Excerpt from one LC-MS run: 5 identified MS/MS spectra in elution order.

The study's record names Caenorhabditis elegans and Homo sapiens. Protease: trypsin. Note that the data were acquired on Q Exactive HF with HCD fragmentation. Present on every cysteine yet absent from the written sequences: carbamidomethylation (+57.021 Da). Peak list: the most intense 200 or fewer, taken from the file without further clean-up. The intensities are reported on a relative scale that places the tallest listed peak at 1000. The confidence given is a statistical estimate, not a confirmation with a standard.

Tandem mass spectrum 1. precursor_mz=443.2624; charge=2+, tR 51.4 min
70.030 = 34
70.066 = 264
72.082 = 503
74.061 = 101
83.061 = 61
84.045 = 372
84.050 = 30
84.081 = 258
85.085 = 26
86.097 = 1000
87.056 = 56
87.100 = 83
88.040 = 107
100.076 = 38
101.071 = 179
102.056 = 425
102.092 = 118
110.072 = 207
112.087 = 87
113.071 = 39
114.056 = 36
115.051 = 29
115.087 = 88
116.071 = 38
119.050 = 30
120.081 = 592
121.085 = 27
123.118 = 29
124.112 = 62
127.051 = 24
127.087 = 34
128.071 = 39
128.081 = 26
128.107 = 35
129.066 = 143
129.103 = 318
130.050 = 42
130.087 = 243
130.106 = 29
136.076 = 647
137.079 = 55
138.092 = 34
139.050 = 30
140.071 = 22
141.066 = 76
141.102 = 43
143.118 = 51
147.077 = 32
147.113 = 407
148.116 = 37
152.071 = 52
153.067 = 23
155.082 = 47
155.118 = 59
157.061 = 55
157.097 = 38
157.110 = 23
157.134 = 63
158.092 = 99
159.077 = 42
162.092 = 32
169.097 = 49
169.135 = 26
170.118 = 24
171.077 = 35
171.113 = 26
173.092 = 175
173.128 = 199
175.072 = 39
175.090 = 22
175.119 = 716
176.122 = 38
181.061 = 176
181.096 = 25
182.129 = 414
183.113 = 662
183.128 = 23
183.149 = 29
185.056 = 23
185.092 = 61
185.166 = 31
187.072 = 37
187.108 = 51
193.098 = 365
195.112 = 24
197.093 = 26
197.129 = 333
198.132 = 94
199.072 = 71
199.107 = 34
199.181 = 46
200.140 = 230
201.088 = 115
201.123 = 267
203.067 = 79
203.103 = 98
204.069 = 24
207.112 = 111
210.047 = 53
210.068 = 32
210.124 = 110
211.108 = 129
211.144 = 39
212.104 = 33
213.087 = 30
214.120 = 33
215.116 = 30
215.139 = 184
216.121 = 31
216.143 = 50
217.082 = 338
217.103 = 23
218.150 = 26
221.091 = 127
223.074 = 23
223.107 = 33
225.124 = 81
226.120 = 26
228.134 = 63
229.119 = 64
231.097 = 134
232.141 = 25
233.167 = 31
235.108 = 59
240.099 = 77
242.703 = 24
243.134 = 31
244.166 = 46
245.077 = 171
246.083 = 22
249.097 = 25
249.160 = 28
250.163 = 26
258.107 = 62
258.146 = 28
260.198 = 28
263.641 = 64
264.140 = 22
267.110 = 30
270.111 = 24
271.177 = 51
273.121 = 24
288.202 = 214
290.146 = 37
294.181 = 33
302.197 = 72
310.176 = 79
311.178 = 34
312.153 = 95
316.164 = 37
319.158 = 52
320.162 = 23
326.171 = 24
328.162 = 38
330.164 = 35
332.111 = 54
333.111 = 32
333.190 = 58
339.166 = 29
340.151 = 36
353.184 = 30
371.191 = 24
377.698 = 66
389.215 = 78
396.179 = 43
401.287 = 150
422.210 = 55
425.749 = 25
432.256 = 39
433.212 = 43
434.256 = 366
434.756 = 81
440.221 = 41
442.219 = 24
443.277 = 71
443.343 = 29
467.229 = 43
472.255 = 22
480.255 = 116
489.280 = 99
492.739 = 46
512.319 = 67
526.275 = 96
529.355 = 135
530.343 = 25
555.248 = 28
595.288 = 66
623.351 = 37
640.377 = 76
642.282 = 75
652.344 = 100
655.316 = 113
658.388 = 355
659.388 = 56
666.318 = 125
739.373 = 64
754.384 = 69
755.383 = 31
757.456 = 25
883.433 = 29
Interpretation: QVEQILR
ID confidence: 0.95
PTMs: none; Monoisotopic mass: 884.5080 Da; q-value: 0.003; Stretches of unproven order: E3-Q4
Interpreted peaks:
86.097 Imm-L/I
175.119 y1
72.082 Imm-V
102.056 Imm-E
84.045 Imm-E-H2O
434.256 p-H2O²⁺
658.388 y5
200.140 a2
288.202 y2
101.071 a1
401.287 y3
211.108 b2-NH3
210.124 b2-H2O
158.092 y1-NH3
112.087 Imm-R-NH3
87.100 Imm-L/I M+1
434.756 p-H2O²⁺ M+1
640.377 y5-H2O
512.319 y4-NH3
228.134 b2
659.388 y5 M+1
271.177 y2-NH3
467.229 b4-H2O
176.122 y1 M+1
340.151 b3-NH3
353.184 internal-EQI-H2O
339.166 b3-H2O
757.456 y6
371.191 internal-EQI
157.110 y1-H2O

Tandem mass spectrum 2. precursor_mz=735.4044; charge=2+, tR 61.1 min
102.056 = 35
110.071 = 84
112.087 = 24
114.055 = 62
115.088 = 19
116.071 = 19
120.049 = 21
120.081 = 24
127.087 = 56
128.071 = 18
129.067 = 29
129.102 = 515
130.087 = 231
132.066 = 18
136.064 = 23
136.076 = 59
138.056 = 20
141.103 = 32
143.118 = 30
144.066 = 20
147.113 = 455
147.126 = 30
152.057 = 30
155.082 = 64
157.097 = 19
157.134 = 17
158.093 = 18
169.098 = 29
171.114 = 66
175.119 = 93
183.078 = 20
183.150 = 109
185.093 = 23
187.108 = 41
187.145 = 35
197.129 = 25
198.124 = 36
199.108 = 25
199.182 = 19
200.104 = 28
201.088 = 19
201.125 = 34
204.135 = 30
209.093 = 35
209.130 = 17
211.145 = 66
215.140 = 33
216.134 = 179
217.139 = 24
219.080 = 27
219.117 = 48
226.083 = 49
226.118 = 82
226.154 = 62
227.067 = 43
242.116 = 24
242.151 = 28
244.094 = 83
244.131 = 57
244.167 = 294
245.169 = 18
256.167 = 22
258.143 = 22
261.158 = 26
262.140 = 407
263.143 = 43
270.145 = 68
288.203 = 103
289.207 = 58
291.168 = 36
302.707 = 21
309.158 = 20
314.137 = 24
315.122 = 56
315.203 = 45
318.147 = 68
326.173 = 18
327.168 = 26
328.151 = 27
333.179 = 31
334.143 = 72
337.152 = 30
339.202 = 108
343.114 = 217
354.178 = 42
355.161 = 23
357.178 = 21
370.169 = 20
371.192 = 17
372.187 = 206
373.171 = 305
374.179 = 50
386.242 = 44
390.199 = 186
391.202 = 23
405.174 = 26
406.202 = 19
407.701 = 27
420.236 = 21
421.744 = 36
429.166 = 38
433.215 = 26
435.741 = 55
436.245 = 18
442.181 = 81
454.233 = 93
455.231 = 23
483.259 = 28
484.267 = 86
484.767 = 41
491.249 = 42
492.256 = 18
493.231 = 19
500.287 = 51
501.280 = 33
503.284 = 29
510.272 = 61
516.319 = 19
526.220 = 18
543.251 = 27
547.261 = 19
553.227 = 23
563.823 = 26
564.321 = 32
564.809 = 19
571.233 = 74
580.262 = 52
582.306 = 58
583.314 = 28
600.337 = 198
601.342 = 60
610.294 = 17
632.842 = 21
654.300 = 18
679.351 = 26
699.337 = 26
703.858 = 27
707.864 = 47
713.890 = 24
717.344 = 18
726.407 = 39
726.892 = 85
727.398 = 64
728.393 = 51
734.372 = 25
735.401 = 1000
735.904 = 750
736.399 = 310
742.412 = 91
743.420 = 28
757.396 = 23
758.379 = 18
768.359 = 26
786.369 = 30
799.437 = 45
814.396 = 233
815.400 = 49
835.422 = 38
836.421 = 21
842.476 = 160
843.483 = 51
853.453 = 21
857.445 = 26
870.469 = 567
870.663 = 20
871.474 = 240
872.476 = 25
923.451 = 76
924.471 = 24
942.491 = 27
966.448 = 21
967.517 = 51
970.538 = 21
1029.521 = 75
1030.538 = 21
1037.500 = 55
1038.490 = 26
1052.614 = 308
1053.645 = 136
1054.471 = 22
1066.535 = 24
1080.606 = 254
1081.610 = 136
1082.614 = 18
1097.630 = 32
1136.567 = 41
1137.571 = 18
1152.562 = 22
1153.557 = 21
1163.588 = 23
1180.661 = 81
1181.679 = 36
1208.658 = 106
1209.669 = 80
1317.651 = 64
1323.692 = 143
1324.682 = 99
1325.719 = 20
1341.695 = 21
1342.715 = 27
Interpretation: LTERLEGAPIQDK
ID confidence: 0.99
PTMs: none; Monoisotopic mass: 1468.7886 Da; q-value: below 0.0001; Stretches of unproven order: L1-T2
Interpreted peaks:
735.401 p²⁺
735.904 p²⁺ M+1
870.469 b8
129.102 y1-H2O
147.113 y1
262.140 y2
736.399 p²⁺ M+2
1052.614 a10
373.171 y3-NH3
1080.606 b10
871.474 b8 M+1
130.087 y1-NH3
372.187 y3-H2O
600.337 y5
390.199 y3
842.476 a8
1323.692 b12
1081.610 b10 M+1
183.150 internal-PI-CO
339.202 internal-PIQ
1208.658 b11
454.233 internal-PIQD
742.412 b6
484.267 b9²⁺
726.892 p-NH3²⁺
244.094 internal-QD
226.118 internal-GAP
1209.669 b11 M+1
211.145 internal-PI
727.398 p-NH3²⁺ M+1
601.342 y5 M+1
244.131 y2-H2O
435.741 b8²⁺
500.287 b4
843.483 a8 M+1
967.517 b9
799.437 b7
263.143 y2 M+1
484.767 b9²⁺ M+1
187.145 a2
102.056 Imm-E
215.140 b2
141.103 internal-AP-CO
564.321 y10²⁺ M+1
169.098 internal-AP
129.067 internal-GA
503.284 y4
743.420 b6 M+1
242.151 internal-IQ
483.259 b4-NH3
563.823 y10²⁺
857.445 y8
197.129 b2-H2O
872.476 b8 M+2
112.087 Imm-R-NH3
355.161 internal-EGAP
391.202 y3 M+1
853.453 b8-NH3
357.178 internal-IQD
436.245 b8²⁺ M+1
1082.614 b10 M+2
326.173 b3-H2O
371.192 internal-LEGA

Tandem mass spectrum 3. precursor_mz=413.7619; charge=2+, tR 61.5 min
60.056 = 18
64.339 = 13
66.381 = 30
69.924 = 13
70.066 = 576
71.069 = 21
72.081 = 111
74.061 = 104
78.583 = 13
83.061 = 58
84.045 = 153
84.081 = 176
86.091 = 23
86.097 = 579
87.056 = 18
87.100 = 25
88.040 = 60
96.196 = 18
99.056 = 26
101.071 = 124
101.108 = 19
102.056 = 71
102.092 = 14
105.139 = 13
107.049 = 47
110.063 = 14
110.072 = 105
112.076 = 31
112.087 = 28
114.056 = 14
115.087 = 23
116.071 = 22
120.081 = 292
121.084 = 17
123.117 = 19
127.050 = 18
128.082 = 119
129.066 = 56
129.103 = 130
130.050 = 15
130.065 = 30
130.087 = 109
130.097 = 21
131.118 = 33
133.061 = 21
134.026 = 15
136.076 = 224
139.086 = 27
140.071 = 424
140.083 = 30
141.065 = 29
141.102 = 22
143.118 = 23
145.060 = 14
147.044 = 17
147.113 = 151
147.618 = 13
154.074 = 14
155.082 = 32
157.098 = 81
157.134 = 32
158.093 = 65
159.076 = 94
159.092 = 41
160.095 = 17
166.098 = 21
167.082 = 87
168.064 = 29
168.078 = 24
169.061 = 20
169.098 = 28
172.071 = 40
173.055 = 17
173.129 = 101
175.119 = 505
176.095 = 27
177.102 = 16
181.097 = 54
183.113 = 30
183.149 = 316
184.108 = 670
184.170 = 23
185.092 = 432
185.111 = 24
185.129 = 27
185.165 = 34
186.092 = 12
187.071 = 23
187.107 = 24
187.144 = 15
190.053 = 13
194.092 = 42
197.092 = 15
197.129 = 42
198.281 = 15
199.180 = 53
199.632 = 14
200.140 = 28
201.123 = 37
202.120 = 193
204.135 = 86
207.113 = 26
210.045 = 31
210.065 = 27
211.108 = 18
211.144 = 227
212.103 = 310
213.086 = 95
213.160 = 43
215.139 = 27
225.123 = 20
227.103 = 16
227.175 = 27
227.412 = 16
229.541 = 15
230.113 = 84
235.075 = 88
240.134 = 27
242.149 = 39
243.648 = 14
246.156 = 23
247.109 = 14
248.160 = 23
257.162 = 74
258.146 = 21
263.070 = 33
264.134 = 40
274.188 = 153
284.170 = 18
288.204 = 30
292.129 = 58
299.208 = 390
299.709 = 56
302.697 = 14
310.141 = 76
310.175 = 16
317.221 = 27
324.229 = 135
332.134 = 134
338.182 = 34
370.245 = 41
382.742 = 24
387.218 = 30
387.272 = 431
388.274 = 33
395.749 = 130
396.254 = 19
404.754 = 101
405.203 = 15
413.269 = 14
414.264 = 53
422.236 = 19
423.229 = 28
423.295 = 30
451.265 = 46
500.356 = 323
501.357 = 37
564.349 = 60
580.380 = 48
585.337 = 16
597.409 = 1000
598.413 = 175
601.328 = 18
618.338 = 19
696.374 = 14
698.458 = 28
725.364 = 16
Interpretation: QTPLLVR
ID confidence: 0.99
PTMs: none; Monoisotopic mass: 825.5072 Da; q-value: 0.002; Stretches of unproven order: none
Interpreted peaks:
597.409 y5
86.097 Imm-L/I
70.066 Imm-P
175.119 y1
387.272 y3
299.208 y5²⁺
500.356 y4
183.149 internal-PL-CO
212.103 b2-H2O
211.144 internal-PL
202.120 a2
598.413 y5 M+1
84.045 Imm-Q-NH3
274.188 y2
324.229 internal-PLL
101.071 a1
72.081 Imm-V
74.061 Imm-T
404.754 p-H2O²⁺
213.086 b2-NH3
230.113 b2
310.141 b3-NH3
257.162 y2-NH3
158.093 y1-NH3
299.709 y5²⁺ M+1
199.180 internal-LL-CO
580.380 y5-NH3
213.160 internal-LV
370.245 y3-NH3
501.357 y4 M+1
185.165 internal-LV-CO
388.274 y3 M+1
423.295 internal-PLLV
698.458 y6
423.229 b4-NH3
112.087 Imm-R-NH3
227.175 internal-LL
87.100 Imm-L/I M+1
71.069 Imm-P M+1
422.236 b4-H2O

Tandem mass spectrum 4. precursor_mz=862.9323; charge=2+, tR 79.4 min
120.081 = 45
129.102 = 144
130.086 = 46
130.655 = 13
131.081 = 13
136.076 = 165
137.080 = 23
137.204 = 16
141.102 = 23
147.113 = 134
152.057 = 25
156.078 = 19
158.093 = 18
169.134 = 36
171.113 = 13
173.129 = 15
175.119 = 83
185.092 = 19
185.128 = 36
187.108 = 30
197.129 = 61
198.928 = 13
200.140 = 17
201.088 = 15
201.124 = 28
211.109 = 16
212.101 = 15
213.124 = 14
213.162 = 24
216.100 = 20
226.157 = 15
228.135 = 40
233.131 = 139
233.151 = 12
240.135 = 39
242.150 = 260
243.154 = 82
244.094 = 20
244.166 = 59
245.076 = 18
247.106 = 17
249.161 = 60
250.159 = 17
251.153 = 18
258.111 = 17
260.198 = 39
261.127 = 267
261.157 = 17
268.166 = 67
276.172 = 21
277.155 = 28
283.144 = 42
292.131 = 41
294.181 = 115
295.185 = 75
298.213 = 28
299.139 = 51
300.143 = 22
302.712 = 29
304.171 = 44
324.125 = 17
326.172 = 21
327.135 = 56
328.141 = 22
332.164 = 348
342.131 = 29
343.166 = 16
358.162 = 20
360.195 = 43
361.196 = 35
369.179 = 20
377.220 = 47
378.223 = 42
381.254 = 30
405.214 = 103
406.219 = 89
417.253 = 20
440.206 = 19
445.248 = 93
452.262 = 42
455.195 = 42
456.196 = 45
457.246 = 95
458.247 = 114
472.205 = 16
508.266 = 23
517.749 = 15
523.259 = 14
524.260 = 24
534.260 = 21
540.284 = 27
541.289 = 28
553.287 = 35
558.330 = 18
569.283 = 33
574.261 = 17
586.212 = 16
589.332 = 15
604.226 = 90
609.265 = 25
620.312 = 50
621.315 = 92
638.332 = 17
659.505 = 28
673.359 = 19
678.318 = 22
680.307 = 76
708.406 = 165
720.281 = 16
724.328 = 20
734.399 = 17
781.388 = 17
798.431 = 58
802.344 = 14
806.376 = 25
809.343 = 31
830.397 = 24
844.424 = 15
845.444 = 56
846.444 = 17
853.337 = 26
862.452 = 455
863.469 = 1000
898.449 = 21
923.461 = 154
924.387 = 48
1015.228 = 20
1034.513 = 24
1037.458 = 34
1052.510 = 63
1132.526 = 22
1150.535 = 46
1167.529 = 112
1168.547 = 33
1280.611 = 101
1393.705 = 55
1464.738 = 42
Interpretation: M[Oxidation]LALIDEPSTGEHAPK
ID confidence: 0.99
PTMs: oxidation on M1; Monoisotopic mass: 1723.8451 Da; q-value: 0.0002; Stretches of unproven order: M1-L2, P8-T10, G11-E12, H13-A14
Interpreted peaks:
332.164 b3
261.127 b2
923.461 y9
129.102 y1-H2O
233.131 a2
147.113 y1
1167.529 y11
1280.611 y12
445.248 b4
268.166 b3-CH4SO
1052.510 y10
197.129 b2-CH4SO
244.166 y2
1393.705 y13
620.312 y6-H2O
130.086 y1-NH3
304.171 a3
452.262 y4
1464.738 y14
342.131 internal-DEP
298.213 internal-LAL
609.265 internal-PSTGEH
358.162 internal-IDE
417.253 a4
673.359 b6
558.330 b5
638.332 y6
472.205 internal-PSTGE
517.749 y10-H2O²⁺
226.157 y2-H2O

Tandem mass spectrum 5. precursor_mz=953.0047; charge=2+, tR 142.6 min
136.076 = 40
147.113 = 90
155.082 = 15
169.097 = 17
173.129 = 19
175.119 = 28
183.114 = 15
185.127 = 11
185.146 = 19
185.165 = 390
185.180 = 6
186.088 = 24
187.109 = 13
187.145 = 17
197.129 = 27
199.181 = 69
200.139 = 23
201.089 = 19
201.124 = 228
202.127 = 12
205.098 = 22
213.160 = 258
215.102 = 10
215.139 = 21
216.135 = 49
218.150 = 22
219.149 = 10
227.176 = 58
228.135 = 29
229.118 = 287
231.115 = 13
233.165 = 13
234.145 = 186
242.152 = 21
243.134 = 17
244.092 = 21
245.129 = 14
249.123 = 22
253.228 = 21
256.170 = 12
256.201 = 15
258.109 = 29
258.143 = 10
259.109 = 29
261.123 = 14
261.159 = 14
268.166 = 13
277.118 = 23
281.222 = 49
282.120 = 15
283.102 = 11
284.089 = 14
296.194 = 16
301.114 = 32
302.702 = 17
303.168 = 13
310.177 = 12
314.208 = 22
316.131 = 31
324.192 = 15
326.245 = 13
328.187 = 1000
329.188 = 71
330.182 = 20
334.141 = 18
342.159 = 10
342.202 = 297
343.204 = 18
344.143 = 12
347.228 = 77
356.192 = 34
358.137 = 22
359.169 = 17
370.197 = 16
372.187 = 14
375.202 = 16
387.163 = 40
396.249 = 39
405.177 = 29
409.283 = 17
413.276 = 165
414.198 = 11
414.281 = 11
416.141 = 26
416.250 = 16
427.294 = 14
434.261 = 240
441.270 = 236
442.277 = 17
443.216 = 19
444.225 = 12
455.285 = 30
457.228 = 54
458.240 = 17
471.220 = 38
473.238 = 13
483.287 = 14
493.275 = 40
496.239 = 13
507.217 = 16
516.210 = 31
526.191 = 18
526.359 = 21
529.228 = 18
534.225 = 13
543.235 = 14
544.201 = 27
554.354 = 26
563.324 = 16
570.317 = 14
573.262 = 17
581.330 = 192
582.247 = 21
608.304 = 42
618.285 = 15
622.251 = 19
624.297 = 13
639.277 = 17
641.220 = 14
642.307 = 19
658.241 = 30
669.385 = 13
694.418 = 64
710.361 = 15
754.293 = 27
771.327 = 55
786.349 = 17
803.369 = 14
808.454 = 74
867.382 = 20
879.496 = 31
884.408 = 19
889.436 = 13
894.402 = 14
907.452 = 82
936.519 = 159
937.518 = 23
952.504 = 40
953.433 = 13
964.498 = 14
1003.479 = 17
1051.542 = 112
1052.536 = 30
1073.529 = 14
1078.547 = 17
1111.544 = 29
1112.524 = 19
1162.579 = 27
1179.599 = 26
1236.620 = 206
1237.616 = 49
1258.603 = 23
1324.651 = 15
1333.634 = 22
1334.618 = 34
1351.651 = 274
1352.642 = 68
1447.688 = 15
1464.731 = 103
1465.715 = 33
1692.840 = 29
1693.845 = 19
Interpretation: VIDLLDGQDGANLFSLSK
ID confidence: 0.99
PTMs: none; Monoisotopic mass: 1903.9891 Da; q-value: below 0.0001; Stretches of unproven order: V1-I2
Interpreted peaks:
328.187 b3
185.165 a2
342.202 internal-IDL
229.118 internal-ID
1351.651 y13
213.160 b2
434.261 y4
441.270 b4
201.124 internal-SL
1236.620 y12
581.330 y5
234.145 y2
413.276 a4
936.519 y9
1051.542 y10
1464.731 y14
147.113 y1
347.228 y3
808.454 y7
329.188 b3 M+1
199.181 internal-LL-CO
694.418 y6
227.176 internal-LL
457.228 internal-DLLD
1237.616 y12 M+1
216.135 y2-H2O
356.192 internal-GANL
1334.618 y13-NH3
301.114 internal-DGQ
879.496 y8
1052.536 y10 M+1
455.285 internal-IDLL
228.135 internal-NL
1692.840 y16
1162.579 y11-NH3
1179.599 y11
554.354 b5
416.141 internal-DGQD
186.088 internal-GQ
937.518 y9 M+1
200.139 internal-NL-CO
358.137 internal-GQDG
1333.634 y13-H2O
244.092 internal-QD
526.359 a5
173.129 internal-SL-CO
1693.845 y16 M+1
343.204 internal-IDL M+1
442.277 b4 M+1
563.324 y5-H2O
375.202 internal-NLF
416.250 y4-H2O
183.114 internal-SL-H2O
261.159 internal-LF
233.165 internal-LF-CO
669.385 b6
310.177 b3-H2O
202.127 internal-SL M+1
414.198 internal-LDGQ
414.281 a4 M+1